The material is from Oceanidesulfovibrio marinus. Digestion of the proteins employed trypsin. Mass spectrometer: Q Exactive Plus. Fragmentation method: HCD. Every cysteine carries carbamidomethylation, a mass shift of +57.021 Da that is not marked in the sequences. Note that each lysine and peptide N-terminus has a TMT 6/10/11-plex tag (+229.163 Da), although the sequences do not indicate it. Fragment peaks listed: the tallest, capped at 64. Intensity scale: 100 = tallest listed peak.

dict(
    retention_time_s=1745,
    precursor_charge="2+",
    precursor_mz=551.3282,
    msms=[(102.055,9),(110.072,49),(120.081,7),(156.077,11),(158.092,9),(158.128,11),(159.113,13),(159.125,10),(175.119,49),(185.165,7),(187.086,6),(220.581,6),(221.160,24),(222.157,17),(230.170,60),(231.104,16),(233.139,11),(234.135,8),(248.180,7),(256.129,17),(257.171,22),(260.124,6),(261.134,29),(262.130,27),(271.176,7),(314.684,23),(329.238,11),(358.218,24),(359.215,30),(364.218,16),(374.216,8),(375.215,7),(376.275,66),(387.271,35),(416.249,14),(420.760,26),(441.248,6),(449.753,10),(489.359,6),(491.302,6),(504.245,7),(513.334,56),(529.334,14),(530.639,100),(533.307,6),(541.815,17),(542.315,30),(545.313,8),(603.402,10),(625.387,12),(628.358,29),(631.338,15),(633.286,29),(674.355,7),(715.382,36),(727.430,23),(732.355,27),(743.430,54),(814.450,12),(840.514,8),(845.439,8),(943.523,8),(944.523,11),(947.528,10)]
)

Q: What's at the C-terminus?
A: Arginine, R.

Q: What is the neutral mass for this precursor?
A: The calculation (m/z − 1.00728) × 2 returns 1100.642 Da.

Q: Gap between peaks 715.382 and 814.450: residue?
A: Difference 99.068, in line with valine (V) (residue mass 99.068).

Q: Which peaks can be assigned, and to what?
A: 175.119 is y1 +R, 387.271 is y3 +VL, 359.215 is b1 +E, 715.382 is b5, 814.450 is b6 +V, 158.092 is y1-NH3, 271.176 is y2-NH3, 102.055 is imm E, 230.170 is intact tag

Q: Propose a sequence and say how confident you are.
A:
#1 ELAGDVLR: 0.95

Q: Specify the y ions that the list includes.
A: y1 and y3.

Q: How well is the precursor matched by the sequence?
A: Theory gives m/z 551.3269; the error is then +2.3 ppm.

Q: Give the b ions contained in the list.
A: b1, b5 and b6.

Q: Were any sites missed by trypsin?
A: Missed cleavages: none.